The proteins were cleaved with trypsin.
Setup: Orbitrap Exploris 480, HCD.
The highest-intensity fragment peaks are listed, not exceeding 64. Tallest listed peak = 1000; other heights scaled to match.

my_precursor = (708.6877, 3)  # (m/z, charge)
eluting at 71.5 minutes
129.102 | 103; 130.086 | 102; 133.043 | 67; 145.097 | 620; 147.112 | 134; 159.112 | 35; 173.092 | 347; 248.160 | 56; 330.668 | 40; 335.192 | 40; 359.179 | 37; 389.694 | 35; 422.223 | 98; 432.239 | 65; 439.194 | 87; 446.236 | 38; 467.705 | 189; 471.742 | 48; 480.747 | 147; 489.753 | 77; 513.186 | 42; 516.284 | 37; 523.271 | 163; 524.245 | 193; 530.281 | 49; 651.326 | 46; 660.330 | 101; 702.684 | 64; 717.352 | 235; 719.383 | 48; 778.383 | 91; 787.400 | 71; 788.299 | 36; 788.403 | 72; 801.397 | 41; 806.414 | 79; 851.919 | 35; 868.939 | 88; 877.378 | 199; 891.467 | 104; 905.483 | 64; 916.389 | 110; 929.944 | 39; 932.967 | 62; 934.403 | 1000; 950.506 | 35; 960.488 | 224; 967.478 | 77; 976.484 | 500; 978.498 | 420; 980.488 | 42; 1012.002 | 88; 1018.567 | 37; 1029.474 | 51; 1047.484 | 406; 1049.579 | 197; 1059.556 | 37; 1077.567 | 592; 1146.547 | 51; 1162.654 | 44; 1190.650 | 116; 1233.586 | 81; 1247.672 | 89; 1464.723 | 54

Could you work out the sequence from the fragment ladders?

The precursor ion at m/z 708.6877 carries charge 3+, so its neutral mass is 2123.041 Da.

y ladder, read from the C-terminal end, beginning with water plus a proton (19.018):
y1 147.112: +128.094 = K
y2 248.160: +101.048 = T
y3 335.192: +87.032 = S
y4 422.223: +87.031 = S
y5 523.271: +101.048 = T
y6 660.330: +137.059 = H
y7 717.352: +57.022 = G
y8 877.378: +160.026 = C(+57.02)
y9 934.403: +57.025 = G
y10 1047.484: +113.081 = L/I
y11 1146.547: +99.063 = V
y12 1233.586: +87.039 = S
From: last y ion; to: whole peptide (MH+); difference: 890.46 = a gap, not read here

b-ion ladder, read starting at the N-terminus, from a single proton (1.007):
b2 173.092: +172.085 = possibly A + T (order not shown)
b 778.383: +605.291 = a gap, not read here
b 891.467: +113.084 = L/I
b 978.498: +87.031 = S
b 1077.567: +99.069 = V
b 1190.650: +113.083 = L/I
b 1247.672: +57.022 = G
b 1464.723: +217.051 = possibly C(+57.02) + G (order not shown)

Combined: [gap 172.085][gap 605.291]LSVLGC(cam)GHTSSTK. These steps give only the mass of each gap. I and L are not distinguished.

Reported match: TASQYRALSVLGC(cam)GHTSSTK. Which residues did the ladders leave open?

172.085: TA, 172.085 by calculation
605.291: SQYRA, 605.292 by calculation
The peptide's calculated mass is 2123.043 Da.

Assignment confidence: firm
Assigned peaks: 934.40 [y9]; 145.10 [a2]; 1077.57 [b10]; 976.48 [y18^2]; 978.50 [b9]; 1047.48 [y10]; 173.09 [b2]; 717.35 [y7]; 960.49 [b9-H2O]; 877.38 [y8]; 524.25 [y10^2]; 467.71 [y9^2]; 523.27 [y5]; 480.75 [b9-H2O^2]; 147.11 [y1]; 1190.65 [b11]; 916.39 [y9-H2O]; 891.47 [b8]; 129.10 [y1-H2O]; 130.09 [y1-NH3]; 660.33 [y6]; 422.22 [y4]; 778.38 [b7]; 1247.67 [b12]; 1012.00 [y19^2]; 868.94 [y16^2]; 439.19 [y8^2]; 1233.59 [y12]; 489.75 [b9^2]; 967.48 [y18-H2O^2]; 787.40 [y15^2]; 133.04 [Imm-C(cam)]; 702.68 [p-H2O^3]; 932.97 [y17^2]; 248.16 [y2]; 1464.72 [b14]; 1146.55 [y11]; 1029.47 [y10-H2O]; 530.28 [b10-H2O^2]; 651.33 [y18^3]; 1162.65 [a11]; 801.40 [b15^2]; 335.19 [y3]; 330.67 [y6^2]; 929.94 [b18-H2O^2]; 446.24 [b8^2]; 1059.56 [b10-H2O]; 359.18 [y7^2]; 389.69 [b7^2]; 851.92 [b16^2]; 950.51 [a9]